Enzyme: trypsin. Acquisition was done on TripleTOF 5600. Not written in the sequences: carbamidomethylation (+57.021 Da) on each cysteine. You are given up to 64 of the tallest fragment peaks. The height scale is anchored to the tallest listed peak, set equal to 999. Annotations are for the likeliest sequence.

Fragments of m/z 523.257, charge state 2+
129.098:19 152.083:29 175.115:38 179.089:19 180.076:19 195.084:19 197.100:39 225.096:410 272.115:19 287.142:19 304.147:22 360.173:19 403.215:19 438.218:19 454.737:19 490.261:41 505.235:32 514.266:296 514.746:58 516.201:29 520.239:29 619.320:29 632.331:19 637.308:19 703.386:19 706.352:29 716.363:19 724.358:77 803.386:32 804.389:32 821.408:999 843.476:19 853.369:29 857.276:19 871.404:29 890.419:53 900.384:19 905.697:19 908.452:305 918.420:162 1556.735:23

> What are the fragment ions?
  490.261 y4+
  724.358 y6+
  821.408 y7+
  908.452 y8+
  225.096 b2+
  871.404 b8+
  619.320 y5-H2O+
  706.352 y6-H2O+
  804.389 y7-NH3+
  890.419 y8-H2O+
  853.369 b8-H2O+
  197.100 a2+
  514.746 precursor-NH3++

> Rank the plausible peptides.
HSPSFSVER 0.99

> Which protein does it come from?
Peroxisomal acyl-coenzyme A oxidase 2 (Acox2, Q9QXD1), residues 27 to 35.